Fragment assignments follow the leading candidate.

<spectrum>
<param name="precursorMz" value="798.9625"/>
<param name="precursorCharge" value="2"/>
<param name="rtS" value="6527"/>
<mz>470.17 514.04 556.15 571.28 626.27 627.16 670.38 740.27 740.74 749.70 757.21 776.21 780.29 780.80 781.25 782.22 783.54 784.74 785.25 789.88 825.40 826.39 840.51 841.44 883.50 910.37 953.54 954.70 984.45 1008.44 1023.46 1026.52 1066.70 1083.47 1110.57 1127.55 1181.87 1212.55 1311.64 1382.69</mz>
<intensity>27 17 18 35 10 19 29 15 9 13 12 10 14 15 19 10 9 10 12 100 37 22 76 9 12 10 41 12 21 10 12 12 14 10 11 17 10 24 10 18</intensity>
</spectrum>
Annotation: p-H2O 2+ at 789.88 | y8 at 840.51 | y9 at 953.54 | y5 at 571.28 | y6 at 670.38 | y4 at 470.17 | b6-NH3 at 627.16 | b5-NH3 at 514.04 | b11 at 1127.55 | b7-NH3 at 740.27 | y10 at 1066.70 | b7 at 757.21 | y9 isotope at 954.70 | b10 at 1026.52 | b11-NH3 at 1110.57 | b6-H2O at 626.27 | b10-H2O at 1008.44 | b9-NH3 at 910.37 | y7 at 783.54 | y8 isotope at 841.44
Rank 1: QTADDILGLVTPILK (0.99)
Calculated mass: 1595.9134 Da | Observed mass: 1595.910 Da | Residues whose order the peaks leave open: Q1-D5, P12-K15

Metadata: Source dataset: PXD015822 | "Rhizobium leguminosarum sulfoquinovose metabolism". The biological material was derived from Rhizobium cf. leguminosarum. Experimental condition: material: whole cell lysate; treatment: sulfoquinovose. The proteins were cleaved with trypsin. Acquisition details: instrument LTQ Orbitrap Elite, fragmentation CID. The fragment scans are low resolution (about ±0.5 m/z).